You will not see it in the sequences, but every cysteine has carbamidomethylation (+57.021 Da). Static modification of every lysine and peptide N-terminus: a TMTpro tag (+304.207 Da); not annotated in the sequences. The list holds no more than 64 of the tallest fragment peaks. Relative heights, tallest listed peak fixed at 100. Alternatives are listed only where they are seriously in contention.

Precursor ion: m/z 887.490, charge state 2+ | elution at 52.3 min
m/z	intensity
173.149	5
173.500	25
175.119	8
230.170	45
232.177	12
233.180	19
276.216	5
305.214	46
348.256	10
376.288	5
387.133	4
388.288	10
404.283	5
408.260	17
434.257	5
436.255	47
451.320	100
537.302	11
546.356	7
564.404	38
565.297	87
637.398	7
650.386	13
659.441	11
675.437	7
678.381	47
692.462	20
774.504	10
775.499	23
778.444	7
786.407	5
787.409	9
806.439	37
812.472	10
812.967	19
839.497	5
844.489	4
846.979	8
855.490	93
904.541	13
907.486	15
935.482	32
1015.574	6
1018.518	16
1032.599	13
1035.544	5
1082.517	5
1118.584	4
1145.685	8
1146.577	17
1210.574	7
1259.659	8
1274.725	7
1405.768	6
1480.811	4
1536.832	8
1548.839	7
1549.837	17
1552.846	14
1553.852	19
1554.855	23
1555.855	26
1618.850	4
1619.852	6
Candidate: MELQEM[+15.9949]QLK (0.80); MEIQEM[+15.9949]QLK (0.20)
These differ only by I and L, which have the same mass.
Peak identities for the first candidate: {"y1": 451.320, "prec-CH4SO++": 855.490, "b2": 565.297, "b1": 436.255, "b3": 678.381, "whole tag": 305.214, "y2": 564.404, "b4": 806.439, "b5": 935.482, "y4-CH4SO": 775.499, "y3": 692.462, "a1": 408.260, "b7-CH4SO": 1146.577, "b6-CH4SO": 1018.518, "a5": 907.486, "y5-CH4SO": 904.541, "a3": 650.386, "y6-CH4SO": 1032.599, "a2": 537.302, "b8-CH4SO": 1259.659, "y7-CH4SO": 1145.685, "b7": 1210.574, "a4": 778.444, "y8-CH4SO": 1274.725, "y3-NH3": 675.437, "y4": 839.497, "b6": 1082.517}

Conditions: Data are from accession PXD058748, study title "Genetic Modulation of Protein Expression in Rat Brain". The sample is from Rattus norvegicus. Recorded for this sample: material: whole brain. Proteolysis was carried out with trypsin. Acquired on Orbitrap Fusion with HCD.